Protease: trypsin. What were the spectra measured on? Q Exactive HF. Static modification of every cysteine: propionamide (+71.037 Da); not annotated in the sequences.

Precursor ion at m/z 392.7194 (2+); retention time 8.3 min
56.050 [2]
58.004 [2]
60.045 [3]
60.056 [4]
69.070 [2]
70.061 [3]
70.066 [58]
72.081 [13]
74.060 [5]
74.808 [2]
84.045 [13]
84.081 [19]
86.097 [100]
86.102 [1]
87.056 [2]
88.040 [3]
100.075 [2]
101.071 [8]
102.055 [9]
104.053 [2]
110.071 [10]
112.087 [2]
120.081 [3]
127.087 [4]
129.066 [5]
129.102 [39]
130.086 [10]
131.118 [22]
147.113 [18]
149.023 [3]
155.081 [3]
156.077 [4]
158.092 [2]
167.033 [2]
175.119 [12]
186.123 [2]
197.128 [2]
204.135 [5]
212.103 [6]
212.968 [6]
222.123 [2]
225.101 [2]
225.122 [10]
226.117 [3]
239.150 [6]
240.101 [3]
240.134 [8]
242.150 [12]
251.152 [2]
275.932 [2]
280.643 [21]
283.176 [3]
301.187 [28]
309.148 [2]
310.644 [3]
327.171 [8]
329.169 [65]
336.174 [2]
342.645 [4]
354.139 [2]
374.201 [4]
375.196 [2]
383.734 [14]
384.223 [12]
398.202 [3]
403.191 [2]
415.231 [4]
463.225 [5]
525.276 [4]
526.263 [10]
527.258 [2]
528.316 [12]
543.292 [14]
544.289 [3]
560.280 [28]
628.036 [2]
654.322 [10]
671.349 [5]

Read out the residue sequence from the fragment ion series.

In neutral form, the 2+ precursor at m/z 392.7194 has a mass of 783.424 Da.

In the y series, reading runs from the C-terminus and begins at water plus a proton (19.018):
y1 147.113: +128.095 = K
y2 204.135: +57.022 = G
y3 301.187: +97.052 = P
y4 415.231: +114.044 = N
y5 543.292: +128.061 = Q
y6 671.349: +128.057 = Q
MH+ - last y ion: 113.08 = L/I

The peptide assignment is LQQNPGK, for which the calculated mass is 783.424 Da. The ladders do not distinguish L from I.

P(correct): 99%
Ions assigned: imm(L/I) = 86.097; imm(P) = 70.066; y1-H2O = 129.102; y3 = 301.187; imm(K-NH3) = 84.081; y1 = 147.113; y5 = 543.292; imm(Q-NH3) = 84.045; b2 = 242.150; y1-NH3 = 130.086; y6-NH3 = 654.322; b2-NH3 = 225.122; y5-NH3 = 526.263; imm(Q) = 101.071; y2 = 204.135; y6 = 671.349; y4 = 415.231; y3-H2O = 283.176; y4-NH3 = 398.202; imm(N) = 87.056; y6²⁺ = 336.174; y2-H2O = 186.123